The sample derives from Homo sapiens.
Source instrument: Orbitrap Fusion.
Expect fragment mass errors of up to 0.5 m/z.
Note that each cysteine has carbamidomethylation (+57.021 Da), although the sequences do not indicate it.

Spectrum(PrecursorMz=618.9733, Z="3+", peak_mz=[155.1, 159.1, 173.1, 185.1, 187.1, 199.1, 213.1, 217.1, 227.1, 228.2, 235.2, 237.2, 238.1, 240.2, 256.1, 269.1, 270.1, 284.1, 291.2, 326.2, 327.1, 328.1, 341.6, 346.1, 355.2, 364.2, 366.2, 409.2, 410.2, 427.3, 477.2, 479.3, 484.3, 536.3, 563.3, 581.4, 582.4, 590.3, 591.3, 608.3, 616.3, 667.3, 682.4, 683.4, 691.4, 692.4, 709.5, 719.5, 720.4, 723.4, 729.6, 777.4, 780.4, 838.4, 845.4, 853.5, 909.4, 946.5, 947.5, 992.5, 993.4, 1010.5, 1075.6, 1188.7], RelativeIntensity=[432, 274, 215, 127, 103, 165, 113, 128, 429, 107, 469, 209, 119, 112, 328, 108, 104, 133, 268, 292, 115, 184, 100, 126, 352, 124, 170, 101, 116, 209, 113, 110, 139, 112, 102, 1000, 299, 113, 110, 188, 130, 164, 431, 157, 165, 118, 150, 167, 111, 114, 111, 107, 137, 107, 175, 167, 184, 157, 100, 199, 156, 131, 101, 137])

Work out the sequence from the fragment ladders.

Precursor (3+) at m/z 618.9733: neutral mass 1853.898 Da.

y-ion ladder, read starting at the C-terminus, from H2O plus a proton (19.018):
y 155.1: +136.1 = residues not identified by this step
y 256.1: +101.0 = T
y 355.2: +99.1 = V
y 484.3: +129.1 = E
y 581.4: +97.1 = P
y 682.4: +101.0 = T
y 845.4: +163.0 = Y
y 946.5: +101.1 = T
y 1075.6: +129.1 = E
y 1188.7: +113.1 = L/I
Beyond the last y ion, up to the whole peptide (MH+): 666.2 = residues not identified by this step

b ladder (N-terminus first), start = proton (1.007):
b2 173.1: +172.1 = a gap, perhaps A + T, or D + G
b 536.3: +363.2 = residues not identified by this step
b 667.3: +131.0 = M
b 780.4: +113.1 = L/I
b 909.4: +129.0 = E
b 1010.5: +101.1 = T

From these steps alone: <172.1><363.2>MLETYTPEVT<136.1>. L is written for L/I.

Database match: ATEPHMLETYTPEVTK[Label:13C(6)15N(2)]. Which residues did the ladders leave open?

The gap of 172.1 is AT, calculated 172.085.
The gap of 363.2 is EPH, calculated 363.154.
The gap of 136.1 is K[Label:13C(6)15N(2)], calculated 136.109.
The whole peptide comes to 1853.896 Da, against 1853.898 measured.

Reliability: 99%
Identified fragments: 155.1 y1, 173.1 b2, 256.1 y2, 284.1 b3-H2O, 291.2 y5++, 355.2 y3, 484.3 y4, 536.3 b5, 563.3 y5-H2O, 581.4 y5, 582.4 y5 isotope, 667.3 b6, 682.4 y6, 683.4 y6 isotope, 777.4 y13++, 780.4 b7, 845.4 y7, 909.4 b8, 946.5 y8, 947.5 y8 isotope, 992.5 b9-H2O, 993.4 b9-H2O isotope, 1010.5 b9, 1075.6 y9, 1188.7 y10